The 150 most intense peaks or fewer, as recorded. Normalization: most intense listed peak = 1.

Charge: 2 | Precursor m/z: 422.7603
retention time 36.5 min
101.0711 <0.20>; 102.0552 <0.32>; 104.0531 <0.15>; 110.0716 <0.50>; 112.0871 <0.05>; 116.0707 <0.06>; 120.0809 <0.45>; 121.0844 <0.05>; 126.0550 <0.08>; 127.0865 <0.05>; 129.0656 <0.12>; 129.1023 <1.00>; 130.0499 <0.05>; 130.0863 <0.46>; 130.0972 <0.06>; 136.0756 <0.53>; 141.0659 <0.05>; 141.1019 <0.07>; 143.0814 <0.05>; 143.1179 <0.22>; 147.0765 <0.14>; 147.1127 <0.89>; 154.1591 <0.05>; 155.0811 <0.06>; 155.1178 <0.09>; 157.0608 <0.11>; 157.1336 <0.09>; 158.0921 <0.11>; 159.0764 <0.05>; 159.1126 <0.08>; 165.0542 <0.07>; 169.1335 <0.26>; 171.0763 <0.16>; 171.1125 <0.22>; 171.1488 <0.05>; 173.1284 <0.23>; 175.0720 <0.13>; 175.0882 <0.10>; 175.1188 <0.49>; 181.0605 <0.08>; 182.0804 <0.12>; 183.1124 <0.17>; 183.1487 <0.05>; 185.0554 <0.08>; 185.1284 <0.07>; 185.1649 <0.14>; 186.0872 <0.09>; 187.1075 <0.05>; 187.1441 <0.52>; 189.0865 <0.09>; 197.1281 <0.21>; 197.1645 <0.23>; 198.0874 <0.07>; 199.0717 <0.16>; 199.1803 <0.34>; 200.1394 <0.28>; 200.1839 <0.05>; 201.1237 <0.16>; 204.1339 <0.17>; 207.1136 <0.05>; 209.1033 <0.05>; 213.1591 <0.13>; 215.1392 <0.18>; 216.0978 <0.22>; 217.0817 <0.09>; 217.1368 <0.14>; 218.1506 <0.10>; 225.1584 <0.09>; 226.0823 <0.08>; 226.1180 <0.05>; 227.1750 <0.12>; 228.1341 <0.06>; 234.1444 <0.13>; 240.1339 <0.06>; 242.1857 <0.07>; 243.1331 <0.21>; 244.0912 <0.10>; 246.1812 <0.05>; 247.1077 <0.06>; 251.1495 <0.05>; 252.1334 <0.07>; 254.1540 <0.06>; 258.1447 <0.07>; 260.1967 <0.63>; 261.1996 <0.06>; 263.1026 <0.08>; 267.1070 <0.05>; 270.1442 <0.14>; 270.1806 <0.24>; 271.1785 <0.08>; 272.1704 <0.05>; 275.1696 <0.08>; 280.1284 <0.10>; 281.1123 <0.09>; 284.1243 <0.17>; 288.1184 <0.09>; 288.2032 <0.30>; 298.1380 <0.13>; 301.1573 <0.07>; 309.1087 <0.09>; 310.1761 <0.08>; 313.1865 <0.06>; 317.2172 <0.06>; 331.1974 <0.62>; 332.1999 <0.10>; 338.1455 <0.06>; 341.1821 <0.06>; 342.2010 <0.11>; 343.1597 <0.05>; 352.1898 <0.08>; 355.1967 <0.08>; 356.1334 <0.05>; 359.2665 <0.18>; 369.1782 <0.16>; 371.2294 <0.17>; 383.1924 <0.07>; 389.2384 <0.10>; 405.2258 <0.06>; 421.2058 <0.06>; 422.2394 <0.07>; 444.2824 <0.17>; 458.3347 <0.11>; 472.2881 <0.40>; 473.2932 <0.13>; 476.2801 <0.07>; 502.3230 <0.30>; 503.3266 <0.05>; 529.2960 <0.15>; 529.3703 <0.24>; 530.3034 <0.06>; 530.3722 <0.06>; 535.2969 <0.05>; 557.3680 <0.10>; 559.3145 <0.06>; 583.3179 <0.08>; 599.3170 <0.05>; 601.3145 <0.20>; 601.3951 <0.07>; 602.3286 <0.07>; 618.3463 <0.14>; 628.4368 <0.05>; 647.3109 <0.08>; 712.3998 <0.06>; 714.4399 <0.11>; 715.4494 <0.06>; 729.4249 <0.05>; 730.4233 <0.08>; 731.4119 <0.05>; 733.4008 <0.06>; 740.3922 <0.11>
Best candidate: ESVAVVIK (99%)
Modifications: none | Chemical formula: C38H69N9O12 | Error: -0.6 ppm | Explained intensity: 22% | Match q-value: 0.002
Ion assignments: 147.1127 y1; 260.1967 y2; 359.2665 y3; 458.3347 y4; 529.3703 y5; 628.4368 y6; 217.0817 b2; 129.1023 y1-H2O; 130.0863 y1-NH3; 242.1857 y2-H2O; 199.0717 b2-H2O; 298.1380 b3-H2O; 369.1782 b4-H2O; 102.0552 a1; 189.0865 a2; 261.1996 y2 M+1; 530.3722 y5 M+1

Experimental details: Species of origin: Drosophila melanogaster. Digestion of the proteins employed trypsin. Fragmentation was carried out by HCD, with Q Exactive as the instrument.